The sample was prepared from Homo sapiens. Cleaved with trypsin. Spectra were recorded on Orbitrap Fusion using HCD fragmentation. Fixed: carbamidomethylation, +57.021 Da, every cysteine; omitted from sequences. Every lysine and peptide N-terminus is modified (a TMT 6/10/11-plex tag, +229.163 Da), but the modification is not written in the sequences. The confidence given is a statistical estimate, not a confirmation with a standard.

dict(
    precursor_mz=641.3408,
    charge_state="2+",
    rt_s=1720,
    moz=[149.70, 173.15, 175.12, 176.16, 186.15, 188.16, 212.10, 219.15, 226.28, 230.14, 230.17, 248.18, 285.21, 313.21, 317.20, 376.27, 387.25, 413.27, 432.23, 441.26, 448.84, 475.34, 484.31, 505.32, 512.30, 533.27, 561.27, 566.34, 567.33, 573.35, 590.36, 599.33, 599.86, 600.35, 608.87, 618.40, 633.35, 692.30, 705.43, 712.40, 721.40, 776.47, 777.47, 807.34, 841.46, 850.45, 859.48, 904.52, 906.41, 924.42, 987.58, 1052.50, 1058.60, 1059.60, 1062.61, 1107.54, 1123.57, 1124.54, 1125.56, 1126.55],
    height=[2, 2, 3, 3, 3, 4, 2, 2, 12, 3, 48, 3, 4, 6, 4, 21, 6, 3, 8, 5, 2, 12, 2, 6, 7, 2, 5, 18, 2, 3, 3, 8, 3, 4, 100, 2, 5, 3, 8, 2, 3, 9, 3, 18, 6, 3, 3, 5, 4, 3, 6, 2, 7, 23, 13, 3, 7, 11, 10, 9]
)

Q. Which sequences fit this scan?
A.
#1 SDEMN(deam)VK | 99%

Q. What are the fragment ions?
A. {"tag ion": 230.17, "b1+": 317.20, "y1+": 376.27, "b2+": 432.23, "y2+": 475.34, "a3+": 533.27, "b3+": 561.27, "y3-NH3+": 573.35, "y3+": 590.36, "b4+": 692.30, "y4+": 721.40, "b5+": 807.34, "y5+": 850.45, "b6+": 906.41}

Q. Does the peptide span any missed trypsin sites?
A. None present.

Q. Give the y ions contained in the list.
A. y1, y2, y3, y4 and y5.

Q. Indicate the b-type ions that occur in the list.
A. b1, b2, b3, b4, b5 and b6.